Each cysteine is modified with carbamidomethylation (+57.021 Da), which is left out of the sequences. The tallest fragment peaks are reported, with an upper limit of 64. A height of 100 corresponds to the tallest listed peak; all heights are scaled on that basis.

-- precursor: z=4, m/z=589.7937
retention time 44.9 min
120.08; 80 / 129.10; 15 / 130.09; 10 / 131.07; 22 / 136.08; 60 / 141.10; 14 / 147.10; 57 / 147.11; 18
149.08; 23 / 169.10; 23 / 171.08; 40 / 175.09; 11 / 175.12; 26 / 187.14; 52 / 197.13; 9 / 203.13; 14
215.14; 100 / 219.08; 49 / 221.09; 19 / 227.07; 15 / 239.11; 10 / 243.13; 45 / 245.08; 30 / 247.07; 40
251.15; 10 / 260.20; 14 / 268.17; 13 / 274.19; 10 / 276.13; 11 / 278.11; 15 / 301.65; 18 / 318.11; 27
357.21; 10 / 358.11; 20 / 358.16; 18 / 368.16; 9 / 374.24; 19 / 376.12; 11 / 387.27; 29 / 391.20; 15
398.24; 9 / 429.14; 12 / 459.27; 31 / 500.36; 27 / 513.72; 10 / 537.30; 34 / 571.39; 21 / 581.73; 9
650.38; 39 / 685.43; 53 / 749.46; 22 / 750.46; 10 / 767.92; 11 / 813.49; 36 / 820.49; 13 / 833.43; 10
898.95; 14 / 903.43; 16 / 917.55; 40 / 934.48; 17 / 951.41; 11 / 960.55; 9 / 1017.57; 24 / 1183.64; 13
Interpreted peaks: 147.11 y1 | 260.20 y2 | 374.24 y3 | 537.30 y4 | 650.38 y5 | 820.49 y7 | 917.55 y8 | 459.27 y8++ | 1183.64 y10 | 767.92 y13++ | 833.43 y14++ | 898.95 y15++ | 934.48 y16++ | 243.13 b2 | 358.16 b3 | 129.10 y1-H2O | 130.09 y1-NH3 | 357.21 y3-NH3 | 215.14 a2 | 268.17 internal-PAV | 318.11 internal-DMA | 358.11 internal-EDM-H2O | 376.12 internal-EDM | 391.20 internal-LYN | 136.08 imm(Y)
Assignment: IEDMAMMTHLHEPAVLYNLK (99%)
Mods: none | Elemental formula: C104H166N26O30S3 | Monoisotopic mass: 2355.1425 Da | Explained intensity: 40% | Bonds covered: 14 of 19 | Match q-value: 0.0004 | Precursor neutral mass: 2355.146 Da

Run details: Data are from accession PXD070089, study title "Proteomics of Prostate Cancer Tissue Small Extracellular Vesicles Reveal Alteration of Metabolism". The analysed material came from Mus musculus. Experimental condition: material: prostate tissue small extracellular vesicles; extract: ultracentrifugation with iodixanol density cushion. Enzyme: trypsin. Mass spectrometer Q Exactive HF, fragmentation HCD.